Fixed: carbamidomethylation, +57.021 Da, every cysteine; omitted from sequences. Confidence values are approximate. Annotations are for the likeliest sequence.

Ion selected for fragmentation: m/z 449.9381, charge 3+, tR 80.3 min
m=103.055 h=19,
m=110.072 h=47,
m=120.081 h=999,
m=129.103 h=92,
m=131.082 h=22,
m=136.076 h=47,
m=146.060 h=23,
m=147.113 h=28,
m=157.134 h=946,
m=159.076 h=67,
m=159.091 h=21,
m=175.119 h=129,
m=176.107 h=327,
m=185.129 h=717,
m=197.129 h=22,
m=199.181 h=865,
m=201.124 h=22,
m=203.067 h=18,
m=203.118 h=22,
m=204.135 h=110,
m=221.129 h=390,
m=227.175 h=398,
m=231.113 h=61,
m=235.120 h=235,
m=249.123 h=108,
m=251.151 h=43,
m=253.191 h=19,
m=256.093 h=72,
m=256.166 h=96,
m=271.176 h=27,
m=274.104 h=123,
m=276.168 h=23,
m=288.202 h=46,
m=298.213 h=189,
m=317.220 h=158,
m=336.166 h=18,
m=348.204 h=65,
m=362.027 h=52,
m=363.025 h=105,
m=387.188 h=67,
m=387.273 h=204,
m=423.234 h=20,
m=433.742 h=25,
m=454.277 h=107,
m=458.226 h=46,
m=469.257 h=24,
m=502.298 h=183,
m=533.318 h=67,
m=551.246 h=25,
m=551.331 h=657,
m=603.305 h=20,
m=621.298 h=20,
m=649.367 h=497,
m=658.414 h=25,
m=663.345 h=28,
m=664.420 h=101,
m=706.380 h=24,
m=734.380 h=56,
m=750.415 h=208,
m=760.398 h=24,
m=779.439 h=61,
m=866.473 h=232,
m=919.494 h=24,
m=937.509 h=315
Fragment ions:
147.113,y1
204.135,y2
317.220,y3
454.277,y4
551.331,y5
276.168,y5++
664.420,y6
779.439,y7
866.473,y8
433.742,y8++
937.509,y9
469.257,y9++
227.175,b2
298.213,b3
129.103,y1-H2O
919.494,y9-H2O
199.181,a2
256.093,internal ASD-H2O
256.166,internal ALA
274.104,internal ASD
348.204,internal IPH
387.188,internal LASD
110.072,H immonium
Candidate: ILALASDIPHLGK
ID confidence: very strong, 99%
Lower-ranked matches: none in contention
Formula: C62H106N16O17 | Theoretical neutral mass: 1346.7922 Da | Error: +0.2 ppm | Cleavages seen: 11 of 12 | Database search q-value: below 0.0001 | Order not fixed by the main ion series: none
Likely also present: FTFDVLR, 2+, precursor 449.25. Ions: y1 175.119, b2 249.123, y2 288.202, y3 387.273, y4 502.298, y5 649.367, y6 750.415

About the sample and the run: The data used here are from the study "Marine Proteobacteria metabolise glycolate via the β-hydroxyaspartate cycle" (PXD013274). The sample analysed here came from Paracoccus denitrificans PD1222. Conditions of this sample: strain: PD1222; material: cells; time: mid-exponential phase; extract: SDS lysate, tryptic peptides (SP3). Digestion of the proteins employed trypsin. The instrument in this experiment was Q Exactive.